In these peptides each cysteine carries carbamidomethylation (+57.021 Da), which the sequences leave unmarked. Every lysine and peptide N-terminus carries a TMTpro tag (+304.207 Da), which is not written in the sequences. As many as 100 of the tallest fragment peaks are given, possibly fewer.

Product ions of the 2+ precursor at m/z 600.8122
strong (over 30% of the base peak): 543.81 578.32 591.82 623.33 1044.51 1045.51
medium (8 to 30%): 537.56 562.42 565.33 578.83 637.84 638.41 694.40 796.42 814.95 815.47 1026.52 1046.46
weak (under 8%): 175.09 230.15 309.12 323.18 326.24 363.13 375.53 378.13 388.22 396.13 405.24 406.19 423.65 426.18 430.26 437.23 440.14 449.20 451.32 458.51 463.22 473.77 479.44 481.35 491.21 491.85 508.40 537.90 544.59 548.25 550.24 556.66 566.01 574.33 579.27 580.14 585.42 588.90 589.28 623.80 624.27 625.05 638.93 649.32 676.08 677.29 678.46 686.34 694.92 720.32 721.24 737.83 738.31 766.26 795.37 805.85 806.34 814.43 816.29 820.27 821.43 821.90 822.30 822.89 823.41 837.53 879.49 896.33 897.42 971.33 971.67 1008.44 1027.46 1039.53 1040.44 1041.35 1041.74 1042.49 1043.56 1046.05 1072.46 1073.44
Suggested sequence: TGDAFTER
ID confidence: 99%
PTMs: only the fixed ones
Elemental formula: C45[13C]7H82N12[15N]2O18
Calculated monoisotopic mass: 1199.6107 Da
Mass error: -0.7 ppm
Matched intensity: 32%
Bond coverage: 7 of 7
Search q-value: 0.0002
Taxon: Streptomyces formicae
Observed mass: 1199.610 Da
Residues the ladder does not order: none
Fragment annotation: 175.09: y1+, 405.24: y3+, 623.33: y5+, 738.31: y6+, 795.37: y7+, 406.19: b1+, 463.22: b2+, 578.32: b3+, 649.32: b4+, 796.42: b5+, 897.42: b6+, 1026.52: b7+, 388.22: y3-NH3+, 550.24: a3+, 591.82: precursor-H2O++, 1027.46: b7+ isotope

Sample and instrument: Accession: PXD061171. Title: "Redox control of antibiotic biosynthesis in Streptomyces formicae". Source organism: Streptomyces formicae. Experimental condition: material: whole-cell biomass; medium: SFM agar; time: 5 days growth. The peptides result from digestion with trypsin. Spectra from Orbitrap Eclipse, fragmentation method CID. Fragment m/z values are accurate only to about 0.5.